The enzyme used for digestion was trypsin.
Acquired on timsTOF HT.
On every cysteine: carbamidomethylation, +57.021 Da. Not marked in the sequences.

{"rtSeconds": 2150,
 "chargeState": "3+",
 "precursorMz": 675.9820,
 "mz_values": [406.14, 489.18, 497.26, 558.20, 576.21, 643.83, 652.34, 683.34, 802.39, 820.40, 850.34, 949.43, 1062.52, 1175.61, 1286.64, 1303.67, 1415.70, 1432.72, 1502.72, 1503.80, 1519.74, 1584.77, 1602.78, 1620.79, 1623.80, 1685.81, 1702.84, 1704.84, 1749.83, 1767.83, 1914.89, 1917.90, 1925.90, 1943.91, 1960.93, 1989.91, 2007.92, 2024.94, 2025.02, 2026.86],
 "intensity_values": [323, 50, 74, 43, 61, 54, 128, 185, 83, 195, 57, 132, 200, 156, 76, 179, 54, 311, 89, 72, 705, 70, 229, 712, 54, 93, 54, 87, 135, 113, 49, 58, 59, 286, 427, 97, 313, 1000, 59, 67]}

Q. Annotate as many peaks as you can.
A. 497.26: y4, 683.34: y5 +W, 820.40: y6 +H, 949.43: y7 +E, 1062.52: y8 +L, 1175.61: y9 +L, 1303.67: y10 +Q, 652.34: y10++, 1432.72: y11 +E, 1519.74: y12 +S, 1620.79: y13 +T, 1767.83: y14 +M(+15.99), 1914.89: y15 +F, 406.14: b3 +(-17.03)-QFM(+15.99), 1286.64: y10-NH3, 643.83: y10-NH3++, 1502.72: y12-NH3, 1602.78: y13-H2O, 802.39: y13-NH3++, 1749.83: y14-H2O, 489.18: b4-H2O, 576.21: b5-H2O

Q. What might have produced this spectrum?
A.
* (-17.03)-QFM(+15.99)TSEQLLEHWQGHR [confident]

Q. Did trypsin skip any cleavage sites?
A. Zero missed sites.